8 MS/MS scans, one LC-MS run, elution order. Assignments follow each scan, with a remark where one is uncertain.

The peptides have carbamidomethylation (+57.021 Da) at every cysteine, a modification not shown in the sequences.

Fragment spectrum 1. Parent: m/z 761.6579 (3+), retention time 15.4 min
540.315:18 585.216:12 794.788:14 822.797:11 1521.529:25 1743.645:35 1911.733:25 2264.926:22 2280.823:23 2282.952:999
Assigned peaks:
* 540.315 = y_5
* 822.797 = b_14++
* 1743.645 = b_15
* 1911.733 = b_17
* 2282.952 = parent
Potential peptides:
  RQGSEHTY(ph)ESCGDGVPAPQK, probability 0.45
  RQGSEHTYES(ph)CGDGVPAPQK, probability 0.05

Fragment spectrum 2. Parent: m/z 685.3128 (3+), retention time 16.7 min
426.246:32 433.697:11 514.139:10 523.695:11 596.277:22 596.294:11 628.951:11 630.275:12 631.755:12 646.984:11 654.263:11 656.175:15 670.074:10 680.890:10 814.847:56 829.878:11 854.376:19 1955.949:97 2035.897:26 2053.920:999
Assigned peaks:
* 426.246 = y_4
* 596.277 = b_7
* 814.847 = b_16++
* 854.376 = b_17-H2O++
* 2053.920 = parent
Potential peptides:
  GGGPQAQSHGEARLS(ph)DPPGR, probability 0.30
  GGGPQAQS(ph)HGEARLSDPPGR, probability 0.25

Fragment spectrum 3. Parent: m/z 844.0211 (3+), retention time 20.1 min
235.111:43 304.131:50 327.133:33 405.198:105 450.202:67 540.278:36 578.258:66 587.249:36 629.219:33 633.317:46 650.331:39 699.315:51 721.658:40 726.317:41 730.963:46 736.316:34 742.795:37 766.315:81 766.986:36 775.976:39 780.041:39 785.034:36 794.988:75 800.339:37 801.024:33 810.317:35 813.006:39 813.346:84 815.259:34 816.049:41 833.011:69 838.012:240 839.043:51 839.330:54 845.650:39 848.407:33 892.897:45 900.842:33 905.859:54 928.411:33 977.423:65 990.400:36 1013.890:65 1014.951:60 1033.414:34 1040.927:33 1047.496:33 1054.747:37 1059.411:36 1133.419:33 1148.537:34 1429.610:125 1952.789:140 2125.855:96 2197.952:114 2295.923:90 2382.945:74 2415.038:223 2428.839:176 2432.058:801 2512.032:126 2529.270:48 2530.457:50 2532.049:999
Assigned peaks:
* 405.198 = y_3
* 633.317 = y_5
* 905.859 = y_15++
* 1952.789 = y_17
* 1040.927 = y_18++
* 2295.923 = y_20
* 2382.945 = y_21
* 235.111 = b_2
* 450.202 = b_4
* 578.258 = b_5
* 1429.610 = b_13
* 1013.890 = b_18++
* 2125.855 = b_19
* 2197.952 = y_20-H3PO4
* 304.131 = b_3-H2O
* 838.012 = parent-H2O+++
Potential peptides:
  FSSQQAATKQS(ph)NASS(ph)DVEVEEK, probability 0.40
  FSSQQAATKQS(ph)NAS(ph)SDVEVEEK, probability 0.20
  FSSQQAATKQSNAS(ph)S(ph)DVEVEEK, probability 0.15
  FSSQQAAT(ph)KQSNASS(ph)DVEVEEK, probability 0.10

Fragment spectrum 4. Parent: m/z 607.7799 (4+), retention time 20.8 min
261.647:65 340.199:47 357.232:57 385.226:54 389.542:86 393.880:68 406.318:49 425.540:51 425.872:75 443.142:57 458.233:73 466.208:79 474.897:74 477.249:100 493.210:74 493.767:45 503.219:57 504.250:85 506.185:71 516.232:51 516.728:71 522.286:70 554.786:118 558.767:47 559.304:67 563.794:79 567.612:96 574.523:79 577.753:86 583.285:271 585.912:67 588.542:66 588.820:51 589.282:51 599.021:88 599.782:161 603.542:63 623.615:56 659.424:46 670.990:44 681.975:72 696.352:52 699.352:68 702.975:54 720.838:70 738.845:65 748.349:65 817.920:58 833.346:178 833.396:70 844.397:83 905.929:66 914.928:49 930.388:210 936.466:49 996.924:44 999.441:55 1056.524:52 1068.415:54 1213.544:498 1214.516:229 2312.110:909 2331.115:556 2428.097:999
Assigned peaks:
* 577.753 = y_10++
* 681.975 = y_18+++
* 385.226 = b_3
* 522.286 = b_4
* 261.647 = b_4++
* 425.540 = b_11+++
* 1056.524 = y_10-H3PO4
* 588.820 = b_11-H3PO4++
* 357.232 = a_3
* 583.285 = parent-H3PO4++++
* 425.872 = b_11+++ isotope
Potential peptides:
  RVEHGSGLTRT(ph)PSSEEIS(ph)PTK, probability 0.15
  RVEHGS(ph)GLTRTPSSEEIS(ph)PTK, probability 0.10
  RVEHGSGLT(ph)RTPSSEEIS(ph)PTK, probability 0.05

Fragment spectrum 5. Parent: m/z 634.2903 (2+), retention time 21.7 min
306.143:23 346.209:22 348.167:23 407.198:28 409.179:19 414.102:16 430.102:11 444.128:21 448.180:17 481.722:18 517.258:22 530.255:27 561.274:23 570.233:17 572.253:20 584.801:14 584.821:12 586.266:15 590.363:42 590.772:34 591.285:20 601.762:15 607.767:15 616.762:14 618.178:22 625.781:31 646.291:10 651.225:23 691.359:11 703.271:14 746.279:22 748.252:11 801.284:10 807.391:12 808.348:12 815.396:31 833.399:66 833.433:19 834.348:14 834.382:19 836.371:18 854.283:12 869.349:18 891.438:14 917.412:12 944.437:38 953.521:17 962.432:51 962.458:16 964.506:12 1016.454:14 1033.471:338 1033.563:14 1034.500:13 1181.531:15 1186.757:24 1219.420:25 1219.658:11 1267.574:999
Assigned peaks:
* 590.363 = y_5
* 833.399 = y_6
* 962.432 = y_7
* 481.722 = y_7++
* 1033.471 = y_8
* 590.772 = y_9++
* 306.143 = b_3
* 815.396 = y_6-H2O
* 944.437 = y_7-H2O
* 1016.454 = y_8-NH3
* 625.781 = parent-NH3++
* 1267.574 = parent
Potential peptides:
  SFAEY(ph)SSLRK, probability 0.99
Calculated mass: 1266.5646 Da
Precursor error: +1.2 ppm
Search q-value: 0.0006
Residues whose order the peaks leave open: S6-K10

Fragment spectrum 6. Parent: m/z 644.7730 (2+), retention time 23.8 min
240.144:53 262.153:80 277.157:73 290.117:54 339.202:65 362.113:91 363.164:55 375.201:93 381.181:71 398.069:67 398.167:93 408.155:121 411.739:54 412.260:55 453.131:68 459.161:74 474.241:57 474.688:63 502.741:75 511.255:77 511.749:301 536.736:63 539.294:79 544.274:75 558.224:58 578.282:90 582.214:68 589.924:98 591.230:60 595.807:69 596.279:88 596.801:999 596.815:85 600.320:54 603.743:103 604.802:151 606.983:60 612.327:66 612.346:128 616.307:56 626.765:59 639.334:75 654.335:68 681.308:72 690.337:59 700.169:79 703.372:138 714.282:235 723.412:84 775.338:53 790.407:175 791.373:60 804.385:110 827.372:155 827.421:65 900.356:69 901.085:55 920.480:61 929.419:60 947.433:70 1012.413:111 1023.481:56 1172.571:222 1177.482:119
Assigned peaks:
* 262.153 = y_2
* 714.282 = y_6
* 827.372 = y_7
* 536.736 = y_10++
* 616.307 = y_6-H3PO4
* 929.419 = b_10-H3PO4
Potential peptides:
  ESGSTLDLS(ph)GSR, probability 0.65
  ESGSTLDLSGS(ph)R, probability 0.25

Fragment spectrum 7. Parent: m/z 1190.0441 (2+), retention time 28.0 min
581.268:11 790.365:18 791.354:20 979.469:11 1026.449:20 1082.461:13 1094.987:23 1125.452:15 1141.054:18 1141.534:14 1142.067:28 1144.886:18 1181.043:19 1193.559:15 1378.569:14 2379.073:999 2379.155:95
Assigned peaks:
* 790.365 = y_7
* 581.268 = b_5
* 1026.449 = b_10-H3PO4
* 1141.054 = parent-H3PO4++
* 1181.043 = parent-H2O++
* 2379.073 = parent
Potential peptides:
  NDHLTSTTSS(ph)PGVIVPESSENK, probability 0.25
  NDHLTSTTS(ph)SPGVIVPESSENK, probability 0.05
  NDHLTSTTSSPGVIVPESS(ph)ENK, probability 0.05
  NDHLTSTTSSPGVIVPES(ph)SENK, probability 0.05

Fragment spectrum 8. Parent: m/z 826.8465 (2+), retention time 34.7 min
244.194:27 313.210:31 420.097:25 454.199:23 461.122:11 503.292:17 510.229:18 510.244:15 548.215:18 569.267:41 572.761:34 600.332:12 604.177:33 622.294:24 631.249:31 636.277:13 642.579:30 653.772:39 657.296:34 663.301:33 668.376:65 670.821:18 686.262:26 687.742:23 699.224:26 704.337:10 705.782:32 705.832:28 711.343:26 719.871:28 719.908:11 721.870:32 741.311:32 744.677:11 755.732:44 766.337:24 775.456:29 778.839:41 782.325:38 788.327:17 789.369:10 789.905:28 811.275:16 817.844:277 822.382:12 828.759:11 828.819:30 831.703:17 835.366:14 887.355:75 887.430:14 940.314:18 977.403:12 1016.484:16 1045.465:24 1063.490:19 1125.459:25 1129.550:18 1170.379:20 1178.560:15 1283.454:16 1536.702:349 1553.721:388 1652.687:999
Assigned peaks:
* 510.229 = y_4
* 887.355 = y_7
* 705.782 = y_11++
* 766.337 = b_6
* 789.369 = y_7-H3PO4
* 1045.465 = b_9-H3PO4
* 1125.459 = b_9-H2O
* 817.844 = parent-H2O++
* 1652.687 = parent
Potential peptides:
  EIKLS(ph)DDFDS(ph)PVK, probability 0.90
Calculated mass: 1651.6784 Da
Precursor error: +0.1 ppm
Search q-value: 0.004
Residues whose order the peaks leave open: E1-I2, K3-D6, D7-D9, S10-K13

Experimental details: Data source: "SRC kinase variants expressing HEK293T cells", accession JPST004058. This one is from Homo sapiens. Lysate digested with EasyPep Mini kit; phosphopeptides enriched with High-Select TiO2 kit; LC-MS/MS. Experimental condition: strain: HEK293T; material: cell lysate; extract: TiO2 phosphopeptide enrichment. Proteolysis was carried out with trypsin.